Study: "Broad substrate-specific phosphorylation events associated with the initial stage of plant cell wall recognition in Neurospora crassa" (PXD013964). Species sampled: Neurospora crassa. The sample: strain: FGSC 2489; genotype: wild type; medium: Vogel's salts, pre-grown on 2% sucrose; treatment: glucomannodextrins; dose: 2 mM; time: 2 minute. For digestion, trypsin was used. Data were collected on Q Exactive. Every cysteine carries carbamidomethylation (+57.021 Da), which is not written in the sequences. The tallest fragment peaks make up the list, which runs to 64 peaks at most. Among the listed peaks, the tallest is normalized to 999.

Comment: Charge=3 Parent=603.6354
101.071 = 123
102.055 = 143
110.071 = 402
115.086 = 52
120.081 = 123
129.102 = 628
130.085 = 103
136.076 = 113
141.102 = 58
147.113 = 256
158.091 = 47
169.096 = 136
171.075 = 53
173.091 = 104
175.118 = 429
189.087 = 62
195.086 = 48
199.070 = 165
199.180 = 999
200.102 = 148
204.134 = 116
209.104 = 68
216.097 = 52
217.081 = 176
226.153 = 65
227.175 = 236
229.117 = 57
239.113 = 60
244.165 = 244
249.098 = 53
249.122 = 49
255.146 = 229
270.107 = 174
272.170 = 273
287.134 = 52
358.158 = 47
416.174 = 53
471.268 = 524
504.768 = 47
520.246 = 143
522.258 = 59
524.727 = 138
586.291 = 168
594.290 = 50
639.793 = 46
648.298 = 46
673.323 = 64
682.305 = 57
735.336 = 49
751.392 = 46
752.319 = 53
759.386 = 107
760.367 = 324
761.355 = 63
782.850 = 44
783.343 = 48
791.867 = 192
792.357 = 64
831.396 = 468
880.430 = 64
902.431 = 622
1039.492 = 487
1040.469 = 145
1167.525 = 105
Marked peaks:
  175.118 y1
  272.170 y2
  471.268 y4
  586.291 y5
  673.323 y6
  760.367 y7
  831.396 y8
  902.431 y9
  1039.492 y10
  520.246 y10²⁺
  648.298 y12²⁺
  791.867 y15²⁺
  227.175 b2
  158.091 y1-NH3
  255.146 y2-NH3
  639.793 y12-NH3²⁺
  782.850 y15-H2O²⁺
  783.343 y15-NH3²⁺
  199.180 a2
  173.091 TA internal
  189.087 DT-CO internal
  199.070 DT-H2O internal
  200.102 AQ internal
  209.104 HA internal
  217.081 DT internal
  229.117 LD internal
  416.174 DTAQ internal
  101.071 imm(Q)
  110.071 imm(H)
Plausible peptides:
* LLDTAQQHAASSDAQPR | 0.99
PTMs: none | Molecular formula: C74H121N25O28 | Monoisotopic mass: 1807.8813 Da | Error: +1.7 ppm | Intensity explained: 65% | Backbone bonds with an ion: 11 of 16 | Source protein: Syntaxin 5 (NCU01907, Q7SH99) | Stretches of unproven order: D3-A5, A14-Q15